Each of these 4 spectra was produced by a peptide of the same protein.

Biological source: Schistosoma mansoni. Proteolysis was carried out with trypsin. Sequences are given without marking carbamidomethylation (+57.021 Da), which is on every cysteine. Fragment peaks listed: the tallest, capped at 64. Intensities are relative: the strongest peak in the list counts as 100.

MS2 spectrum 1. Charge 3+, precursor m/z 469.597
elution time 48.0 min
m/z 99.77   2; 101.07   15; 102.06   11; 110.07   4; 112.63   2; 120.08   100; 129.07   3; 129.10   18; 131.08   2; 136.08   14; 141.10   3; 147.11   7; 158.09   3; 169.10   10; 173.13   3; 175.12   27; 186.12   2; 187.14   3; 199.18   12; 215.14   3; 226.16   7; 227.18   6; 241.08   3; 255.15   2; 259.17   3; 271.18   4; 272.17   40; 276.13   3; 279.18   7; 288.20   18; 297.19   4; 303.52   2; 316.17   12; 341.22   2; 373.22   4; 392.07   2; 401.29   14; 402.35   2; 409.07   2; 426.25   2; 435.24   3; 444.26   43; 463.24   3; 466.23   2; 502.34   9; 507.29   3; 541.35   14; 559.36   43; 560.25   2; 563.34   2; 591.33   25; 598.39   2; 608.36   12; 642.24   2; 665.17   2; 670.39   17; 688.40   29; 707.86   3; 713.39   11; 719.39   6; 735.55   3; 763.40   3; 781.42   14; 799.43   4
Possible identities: {"KPAFFQEGTILR": "99%"}
Peak assignments: 101.07 (imm. Q), 102.06 (imm. E), 120.08 (imm. F), 141.10 (internal PA-CO), 158.09 (y1-NH3), 169.10 (internal PA), 175.12 (y1), 187.14 (internal TI-CO), 199.18 (internal IL-CO), 215.14 (internal TI), 226.16 (b2), 227.18 (internal IL), 271.18 (y2-NH3), 276.13 (internal FQ), 279.18 (b3-H2O), 288.20 (y2), 297.19 (b3), 316.17 (internal PAF), 401.29 (y3), 426.25 (b4-H2O), 444.26 (b4), 463.24 (internal PAFF), 502.34 (y4), 541.35 (y5-H2O), 559.36 (y5), 563.34 (a5), 591.33 (b5), 670.39 (y6-H2O), 688.40 (y6), 719.39 (b6), 799.43 (y7-NH3)

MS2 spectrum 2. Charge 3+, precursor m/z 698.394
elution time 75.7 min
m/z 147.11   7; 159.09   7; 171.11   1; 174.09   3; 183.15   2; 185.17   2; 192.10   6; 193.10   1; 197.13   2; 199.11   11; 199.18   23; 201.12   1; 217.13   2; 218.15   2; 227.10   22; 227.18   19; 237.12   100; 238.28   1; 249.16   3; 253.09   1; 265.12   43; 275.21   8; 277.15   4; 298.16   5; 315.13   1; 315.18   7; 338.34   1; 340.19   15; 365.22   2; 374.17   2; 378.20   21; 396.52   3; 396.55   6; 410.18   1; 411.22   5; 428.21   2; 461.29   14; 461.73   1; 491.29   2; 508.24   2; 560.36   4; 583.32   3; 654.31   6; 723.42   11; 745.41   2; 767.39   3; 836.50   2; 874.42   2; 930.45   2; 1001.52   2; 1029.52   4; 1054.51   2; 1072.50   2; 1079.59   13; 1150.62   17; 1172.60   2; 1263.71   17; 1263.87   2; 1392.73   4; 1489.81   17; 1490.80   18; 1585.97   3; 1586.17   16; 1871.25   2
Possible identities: {"TYLIIPELANEIYVWKK": "99%"}
Peak assignments: 147.11 (y1), 159.09 (imm. W), 199.11 (internal PE-CO), 199.18 (internal LI-CO), 227.10 (internal PE), 227.18 (internal LI), 237.12 (a2), 249.16 (internal YL-CO), 265.12 (b2), 275.21 (y2), 277.15 (internal YL), 315.13 (internal ANE), 315.18 (internal WK), 340.19 (internal IPE), 378.20 (b3), 411.22 (internal PELA), 428.21 (internal ELAN), 461.29 (y3), 491.29 (b4), 560.36 (y4), 654.31 (internal PELANE), 723.42 (y5), 745.41 (y12++), 836.50 (y6), 1079.59 (y8), 1150.62 (y9), 1263.71 (y10), 1489.81 (y12)

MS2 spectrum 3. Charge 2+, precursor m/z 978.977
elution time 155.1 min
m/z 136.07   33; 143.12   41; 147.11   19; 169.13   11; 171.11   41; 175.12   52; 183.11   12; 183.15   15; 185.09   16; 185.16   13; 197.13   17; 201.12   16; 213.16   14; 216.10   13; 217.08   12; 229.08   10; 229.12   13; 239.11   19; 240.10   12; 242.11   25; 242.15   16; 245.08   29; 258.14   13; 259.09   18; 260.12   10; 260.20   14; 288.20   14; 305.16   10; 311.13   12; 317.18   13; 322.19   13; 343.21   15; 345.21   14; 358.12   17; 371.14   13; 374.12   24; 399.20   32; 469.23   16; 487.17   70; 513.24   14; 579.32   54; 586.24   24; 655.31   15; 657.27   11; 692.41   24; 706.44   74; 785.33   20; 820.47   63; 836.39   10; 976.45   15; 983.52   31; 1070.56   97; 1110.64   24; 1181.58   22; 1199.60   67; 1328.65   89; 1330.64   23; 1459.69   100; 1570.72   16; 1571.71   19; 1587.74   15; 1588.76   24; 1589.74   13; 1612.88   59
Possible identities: {"AVAQQMEESYGALGSIFR": "99%"}
Peak assignments: 143.12 (a2), 171.11 (b2), 175.12 (y1), 183.11 (internal SI-H2O), 201.12 (internal SI), 217.08 (internal ES), 242.15 (b3), 258.14 (internal LGS), 259.09 (internal EE), 305.16 (y2-NH3), 322.19 (y2), 579.32 (y5), 692.41 (y6), 820.47 (y8), 983.52 (y9), 1070.56 (y10), 1181.58 (y11-H2O), 1199.60 (y11), 1328.65 (y12), 1459.69 (y13), 1570.72 (y14-NH3), 1571.71 (y14-NH3 isotope), 1587.74 (y14), 1588.76 (y14 isotope)

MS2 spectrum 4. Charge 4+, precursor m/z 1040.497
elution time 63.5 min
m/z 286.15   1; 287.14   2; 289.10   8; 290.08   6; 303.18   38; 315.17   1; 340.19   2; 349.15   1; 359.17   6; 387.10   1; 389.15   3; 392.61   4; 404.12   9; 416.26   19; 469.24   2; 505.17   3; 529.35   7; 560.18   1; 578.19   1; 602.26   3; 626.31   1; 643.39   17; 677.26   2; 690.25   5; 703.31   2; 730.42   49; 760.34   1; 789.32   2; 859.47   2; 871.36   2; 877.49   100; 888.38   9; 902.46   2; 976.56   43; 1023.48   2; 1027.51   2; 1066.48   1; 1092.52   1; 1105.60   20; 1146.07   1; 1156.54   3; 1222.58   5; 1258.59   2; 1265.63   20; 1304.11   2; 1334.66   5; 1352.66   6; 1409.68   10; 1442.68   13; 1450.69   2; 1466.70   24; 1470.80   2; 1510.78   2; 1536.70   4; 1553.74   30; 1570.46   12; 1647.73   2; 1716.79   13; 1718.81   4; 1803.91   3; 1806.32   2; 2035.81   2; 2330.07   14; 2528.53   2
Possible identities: {"VVCQDTGQPSIGHHMGPLETGQIYSGGSCEVFSNLIGAR": "99%"}
Peak assignments: 286.15 (y3-NH3), 287.14 (internal TGQ), 289.10 (internal CQ), 290.08 (internal CE), 303.18 (y3), 315.17 (internal SNL), 340.19 (internal PLE), 349.15 (internal FSN), 359.17 (b3), 389.15 (internal CEV), 404.12 (internal CQD), 416.26 (y4), 505.17 (internal CQDT), 529.35 (y5), 602.26 (b5), 626.31 (internal PLETGQ), 643.39 (y6), 703.31 (b6), 730.42 (y7), 859.47 (y8-H2O), 871.36 (b8-NH3), 877.49 (y8), 888.38 (b8), 976.56 (y9), 1105.60 (y10), 1156.54 (b22-H2O++), 1265.63 (y11), 1334.66 (y12-H2O), 1352.66 (y12), 1409.68 (y13), 1450.69 (y27-NH3++), 1466.70 (y14), 1536.70 (y15-NH3), 1553.74 (y15), 1647.73 (b15), 1716.79 (y16), 2330.07 (b22)

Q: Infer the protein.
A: Putative cytosolic purine 5-nucleotidase (A0A3Q0KP95).

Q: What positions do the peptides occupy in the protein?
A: KPAFFQEGTILR (279-290), VVCQDTGQPSIGHHMGPLETGQIYSGGSCEVFSNLIGAR (291-329), TYLIIPELANEIYVWKK (355-371), AVAQQMEESYGALGSIFR (412-429).

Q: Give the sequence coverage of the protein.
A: 86 of its 546 residues (16%).